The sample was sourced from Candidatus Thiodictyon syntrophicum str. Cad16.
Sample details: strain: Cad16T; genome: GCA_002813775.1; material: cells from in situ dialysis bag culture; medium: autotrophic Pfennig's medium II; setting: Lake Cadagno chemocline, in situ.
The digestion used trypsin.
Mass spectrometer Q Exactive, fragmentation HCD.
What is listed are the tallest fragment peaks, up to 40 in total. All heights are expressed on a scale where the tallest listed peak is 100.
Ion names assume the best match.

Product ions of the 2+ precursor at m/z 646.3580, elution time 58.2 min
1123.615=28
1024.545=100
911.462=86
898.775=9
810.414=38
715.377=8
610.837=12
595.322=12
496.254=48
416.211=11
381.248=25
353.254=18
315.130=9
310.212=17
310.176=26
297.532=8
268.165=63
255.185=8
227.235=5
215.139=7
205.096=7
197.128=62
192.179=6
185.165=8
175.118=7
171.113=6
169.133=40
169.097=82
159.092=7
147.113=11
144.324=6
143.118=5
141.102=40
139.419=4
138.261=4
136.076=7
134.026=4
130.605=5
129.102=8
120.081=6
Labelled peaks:
m/z 147.113: y(1)
m/z 310.176: y(2)
m/z 496.254: y(3)
m/z 595.322: y(4)
m/z 810.414: y(6)
m/z 911.462: y(7)
m/z 1024.545: y(8)
m/z 1123.615: y(9)
m/z 610.837: y(10)++
m/z 169.097: b(2)
m/z 268.165: b(3)
m/z 381.248: b(4)
m/z 129.102: y(1)-H2O
m/z 141.102: a(2)
m/z 353.254: a(4)
m/z 169.133: int. PV-CO
m/z 197.128: int. PV
m/z 215.139: int. LT
m/z 310.212: int. PVL
m/z 416.211: int. TSQV
m/z 136.076: imm(Y)
m/z 159.092: imm(W)
Sequences that fit:
#1 APVLTSQVWYK (99%)
Modifications: none
Formula: C62H94N14O16
Share of listed intensity explained: 87%
Bonds covered: 9 of 10
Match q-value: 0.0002
Protein: Peptidase M16 (THSYN_19610, A0A2K8UBG6)
Position in protein: 51-61
Organism: Candidatus Thiodictyon
Neutral mass: 1290.701 Da
Stretches of unproven order: S6-Q7